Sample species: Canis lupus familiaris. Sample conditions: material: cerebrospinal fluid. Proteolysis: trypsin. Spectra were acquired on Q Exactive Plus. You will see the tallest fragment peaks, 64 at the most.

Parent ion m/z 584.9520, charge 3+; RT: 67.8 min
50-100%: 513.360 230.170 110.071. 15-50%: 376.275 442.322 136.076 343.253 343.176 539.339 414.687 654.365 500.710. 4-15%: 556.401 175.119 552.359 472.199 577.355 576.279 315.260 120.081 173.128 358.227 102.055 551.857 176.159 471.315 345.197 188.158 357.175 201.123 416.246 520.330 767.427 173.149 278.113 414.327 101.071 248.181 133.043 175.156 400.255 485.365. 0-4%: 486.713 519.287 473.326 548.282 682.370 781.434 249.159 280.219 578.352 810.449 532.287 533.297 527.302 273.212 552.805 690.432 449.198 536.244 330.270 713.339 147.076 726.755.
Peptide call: (tmt)-WC(cam)HDN(deam)GVN(deam)YK(tmt)
ID confidence: high, 99%
Mods: a TMT 6/10/11-plex tag on the N-terminus, carbamidomethylation on C2, deamidation on N5, deamidation on N8 and a TMT 6/10/11-plex tag on K10
Chemical formula: C72[13C]8H115N17[15N]2O23S
Theoretical neutral mass: 1751.8343 Da
Error: -0.1 ppm
Share of listed intensity explained: 44%
Cleavages seen: 9 of 9
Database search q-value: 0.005
Precursor neutral mass: 1751.834 Da
Order taken from the database: none
Matched peaks: 110.071 -> imm(H) | 133.043 -> imm(C(cam)) | 136.076 -> imm(Y) | 230.170 -> cleaved tag | 357.175 -> b(3)^2+ | 376.275 -> y(1) | 414.687 -> b(4)^2+ | 416.246 -> b(1) | 472.199 -> b(5)^2+ | 500.710 -> b(6)^2+ | 539.339 -> y(2) | 548.282 -> a(2) | 576.279 -> b(2) | 654.365 -> y(3) | 713.339 -> b(3) | 810.449 -> y(5)